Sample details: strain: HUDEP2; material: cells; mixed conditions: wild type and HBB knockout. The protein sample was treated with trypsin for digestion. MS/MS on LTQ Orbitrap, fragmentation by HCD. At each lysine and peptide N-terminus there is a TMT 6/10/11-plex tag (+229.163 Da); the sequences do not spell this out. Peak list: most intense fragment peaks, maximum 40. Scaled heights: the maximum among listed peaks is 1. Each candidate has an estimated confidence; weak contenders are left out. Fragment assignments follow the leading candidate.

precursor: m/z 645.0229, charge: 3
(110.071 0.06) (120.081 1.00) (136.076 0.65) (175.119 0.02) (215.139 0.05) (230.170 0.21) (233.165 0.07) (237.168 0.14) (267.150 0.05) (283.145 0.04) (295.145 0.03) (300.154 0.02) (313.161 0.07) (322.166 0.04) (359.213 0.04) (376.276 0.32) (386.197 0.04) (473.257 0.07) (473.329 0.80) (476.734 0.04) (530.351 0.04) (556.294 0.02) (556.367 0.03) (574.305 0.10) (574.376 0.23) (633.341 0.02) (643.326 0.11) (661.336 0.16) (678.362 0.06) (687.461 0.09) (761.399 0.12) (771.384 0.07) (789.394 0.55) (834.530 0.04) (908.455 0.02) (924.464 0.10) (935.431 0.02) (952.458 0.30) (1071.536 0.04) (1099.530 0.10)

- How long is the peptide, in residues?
  12 residues long.

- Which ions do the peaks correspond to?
    376.276 y1
  473.329 y2
  237.168 y2 2+
  574.376 y3
  687.461 y4
  834.530 y5
  359.213 b1
  473.257 b2
  574.305 b3
  661.336 b4
  789.394 b5
  952.458 b6
  1099.530 b7
  556.367 y3-H2O
  556.294 b3-H2O
  643.326 b4-H2O
  771.384 b5-H2O
  935.431 b6-NH3
  633.341 a4
  761.399 a5
  924.464 a6
  1071.536 a7
  215.139 internal IT
  267.150 internal FF-CO
  295.145 internal FF
  120.081 Imm-F
  136.076 Imm-Y
  230.170 whole tag

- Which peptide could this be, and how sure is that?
  1. ENTSQYFFITPK (prob. 99%)

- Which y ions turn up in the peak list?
  y1, y2, y3, y4 and y5.